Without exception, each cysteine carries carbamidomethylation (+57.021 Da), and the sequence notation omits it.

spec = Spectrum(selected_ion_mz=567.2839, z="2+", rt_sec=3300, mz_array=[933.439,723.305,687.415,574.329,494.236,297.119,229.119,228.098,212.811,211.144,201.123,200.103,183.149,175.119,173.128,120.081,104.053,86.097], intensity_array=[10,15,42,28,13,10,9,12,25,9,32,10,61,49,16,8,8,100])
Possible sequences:
#1 LSPLNDGFDR - 0.90
Modifications: none
Molecular formula: C49H76N14O17
Error: +1.7 ppm
Order taken from the database: L1-S2, P3-L4, N5-D6, G7-D9
Assignments: 175.119 [y1], 494.236 [y4], 723.305 [y6], 933.439 [y8], 201.123 [b2], 173.128 [a2], 183.149 [int PL-CO], 211.144 [int PL], 86.097 [immonium L/I], 120.081 [immonium F]

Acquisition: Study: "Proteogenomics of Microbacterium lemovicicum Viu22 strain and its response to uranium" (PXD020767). This one is from Microbacterium sp. LEw-1055. Sample details: strain: Viu22. Protease: trypsin. Measured on Q Exactive HF.